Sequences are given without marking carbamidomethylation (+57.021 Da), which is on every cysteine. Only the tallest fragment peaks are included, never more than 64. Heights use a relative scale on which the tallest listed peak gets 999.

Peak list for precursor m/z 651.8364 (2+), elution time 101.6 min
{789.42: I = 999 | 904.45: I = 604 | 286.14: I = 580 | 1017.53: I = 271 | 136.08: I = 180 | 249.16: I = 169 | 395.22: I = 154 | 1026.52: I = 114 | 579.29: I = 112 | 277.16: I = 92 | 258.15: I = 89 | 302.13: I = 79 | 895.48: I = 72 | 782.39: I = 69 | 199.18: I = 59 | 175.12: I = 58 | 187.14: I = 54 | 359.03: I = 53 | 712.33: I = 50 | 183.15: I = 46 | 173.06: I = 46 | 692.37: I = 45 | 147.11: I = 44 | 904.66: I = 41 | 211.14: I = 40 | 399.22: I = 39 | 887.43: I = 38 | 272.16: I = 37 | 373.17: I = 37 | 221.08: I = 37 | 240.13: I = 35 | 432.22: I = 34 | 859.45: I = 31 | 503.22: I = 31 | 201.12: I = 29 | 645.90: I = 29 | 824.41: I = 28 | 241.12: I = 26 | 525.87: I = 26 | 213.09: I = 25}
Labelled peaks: y1 175.12 | y3 432.22 | y4 579.29 | y5 692.37 | y6 789.42 | y6 2+ 395.22 | y7 904.45 | y8 1017.53 | b2 173.06 | b3 286.14 | b4 399.22 | y7-NH3 887.43 | a3 258.15 | internal PI-CO 183.15 | internal PI 211.14 | internal DP 213.09
First choice: DGLIDPIFQER (high, 99%)
Modifications: none | Elemental formula: C58H91N15O19 | Precursor mass error: -2.5 ppm | Bond coverage: 8 of 10 | Protein match: Alpha-L-fucosidase (Fuca1, G3HMV7) | Order not shown by the fragments: D1-G2, Q9-E10

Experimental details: The sample analysed here came from Cricetulus griseus. Enzyme: trypsin. Instrument: Orbitrap Eclipse, HCD.